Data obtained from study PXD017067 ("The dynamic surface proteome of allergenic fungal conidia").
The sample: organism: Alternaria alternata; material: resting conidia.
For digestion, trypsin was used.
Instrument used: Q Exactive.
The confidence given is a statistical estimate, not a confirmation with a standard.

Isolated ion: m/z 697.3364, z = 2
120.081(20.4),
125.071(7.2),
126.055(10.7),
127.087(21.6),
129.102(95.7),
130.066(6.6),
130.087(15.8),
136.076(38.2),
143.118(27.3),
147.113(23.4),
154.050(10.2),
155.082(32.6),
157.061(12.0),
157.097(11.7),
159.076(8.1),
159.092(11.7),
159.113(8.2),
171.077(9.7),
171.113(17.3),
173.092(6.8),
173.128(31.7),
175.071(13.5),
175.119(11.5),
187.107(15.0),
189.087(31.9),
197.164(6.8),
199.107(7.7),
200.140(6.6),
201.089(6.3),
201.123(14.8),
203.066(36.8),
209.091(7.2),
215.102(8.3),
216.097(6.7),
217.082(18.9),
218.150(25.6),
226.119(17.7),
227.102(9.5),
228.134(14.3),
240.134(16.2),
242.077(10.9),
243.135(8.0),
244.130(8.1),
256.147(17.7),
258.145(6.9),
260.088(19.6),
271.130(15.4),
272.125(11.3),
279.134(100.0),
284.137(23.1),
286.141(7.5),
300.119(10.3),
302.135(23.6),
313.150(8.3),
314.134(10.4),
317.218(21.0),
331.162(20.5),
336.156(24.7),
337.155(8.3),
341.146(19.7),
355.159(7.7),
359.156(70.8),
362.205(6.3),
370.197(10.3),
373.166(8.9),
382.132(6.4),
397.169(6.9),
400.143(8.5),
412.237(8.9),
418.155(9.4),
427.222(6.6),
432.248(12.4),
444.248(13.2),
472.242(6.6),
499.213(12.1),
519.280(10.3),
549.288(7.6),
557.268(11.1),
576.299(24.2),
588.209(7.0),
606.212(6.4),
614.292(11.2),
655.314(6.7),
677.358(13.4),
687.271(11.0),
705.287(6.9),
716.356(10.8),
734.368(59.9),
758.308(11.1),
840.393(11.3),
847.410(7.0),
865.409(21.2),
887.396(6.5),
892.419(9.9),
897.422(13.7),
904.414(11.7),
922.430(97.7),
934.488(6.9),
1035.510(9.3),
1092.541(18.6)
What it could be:
#1 SDVGIGMGTGSDVAK | secure, 99%
Modified residues: none
Formula: C56H96N16O23S
Calculated monoisotopic mass: 1392.6555 Da
Share of listed intensity explained: 45%
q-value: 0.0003
From protein: P-type Na(+) transporter (AA0117_g2571, A0A177DSE0)
Position in protein: 743-757
Precursor neutral mass: 1392.658 Da
Ions assigned: 129.10 [y1-H2O+]; 130.09 [y1-NH3+]; 147.11 [y1+]; 175.07 [a2+]; 200.14 [y2-H2O+]; 201.12 [y2-NH3+]; 203.07 [b2+]; 216.10 [int GTG]; 218.15 [y2+]; 228.13 [int GIG]; 242.08 [int GSD-H2O]; 260.09 [int GSD]; 272.13 [int DVG]; 286.14 [int DVA]; 302.14 [b3+]; 317.22 [y3+]; 331.16 [a4+]; 341.15 [b4-H2O+]; 359.16 [b4+]; 432.25 [y4+]; 444.25 [a5+]; 472.24 [b5+]; 519.28 [y5+]; 576.30 [y6+]; 716.36 [y8-H2O+]; 734.37 [y8+]; 865.41 [y9+]; 904.41 [y10-H2O+]; 922.43 [y10+]; 1035.51 [y11+]; 1092.54 [y12+]